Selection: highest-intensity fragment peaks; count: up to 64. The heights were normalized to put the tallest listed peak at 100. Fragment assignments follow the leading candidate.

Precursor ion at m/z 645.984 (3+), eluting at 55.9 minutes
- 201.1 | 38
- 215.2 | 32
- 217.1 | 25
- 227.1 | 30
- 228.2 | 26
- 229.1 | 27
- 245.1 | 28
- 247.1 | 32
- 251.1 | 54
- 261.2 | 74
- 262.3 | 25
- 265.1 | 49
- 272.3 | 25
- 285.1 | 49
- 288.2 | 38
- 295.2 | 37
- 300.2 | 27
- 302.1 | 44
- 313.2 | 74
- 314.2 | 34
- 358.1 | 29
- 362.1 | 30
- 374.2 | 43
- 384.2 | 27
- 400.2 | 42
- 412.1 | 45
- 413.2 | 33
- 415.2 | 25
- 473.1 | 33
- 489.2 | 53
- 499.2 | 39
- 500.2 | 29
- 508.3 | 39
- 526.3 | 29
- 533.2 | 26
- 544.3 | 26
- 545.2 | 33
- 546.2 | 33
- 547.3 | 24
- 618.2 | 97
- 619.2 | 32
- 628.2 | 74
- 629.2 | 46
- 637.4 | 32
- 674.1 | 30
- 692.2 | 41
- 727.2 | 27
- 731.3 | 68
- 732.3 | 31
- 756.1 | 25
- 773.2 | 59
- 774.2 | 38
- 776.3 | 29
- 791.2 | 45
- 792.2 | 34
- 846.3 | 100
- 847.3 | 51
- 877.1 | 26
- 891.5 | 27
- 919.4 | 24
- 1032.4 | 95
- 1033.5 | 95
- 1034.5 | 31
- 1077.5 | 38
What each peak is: y7 846.3 | y5 618.2 | y8 1032.4 | y6 731.3 | y4 489.2 | y7 13C 847.3 | a2 265.1 | y3 374.2 | b6 692.2 | b9 2+ or b5-H2O 546.2 | y5 13C 619.2 | y6 13C 732.3 | b3-H2O 362.1 | y4 2+ 245.1
What it could be:
1) EYSPSQVIWDIEDINK | 0.99
Monoisotopic mass: 1934.9262 Da
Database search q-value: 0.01
Protein match: Immunity protein 70 of polymorphic toxin system (zpaN, S5DTL3)
Position in protein: 73-88
Protein's organism: Bacillus subtilis
Measured neutral mass: 1934.930 Da

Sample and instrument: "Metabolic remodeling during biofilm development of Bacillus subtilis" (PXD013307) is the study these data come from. This one is from Bacillus subtilis subsp. subtilis NCIB 3610 = ATCC 6051 = DSM 10. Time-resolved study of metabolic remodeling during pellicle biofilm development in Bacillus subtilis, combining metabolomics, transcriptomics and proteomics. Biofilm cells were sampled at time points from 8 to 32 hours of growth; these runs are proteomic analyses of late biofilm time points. Sample conditions: strain: NCIB 3610; material: pellicle biofilm cells; time: 28 h. The digesting enzyme was trypsin. MS/MS fragmentation: HCD. Expect fragment mass errors of up to 0.5 m/z.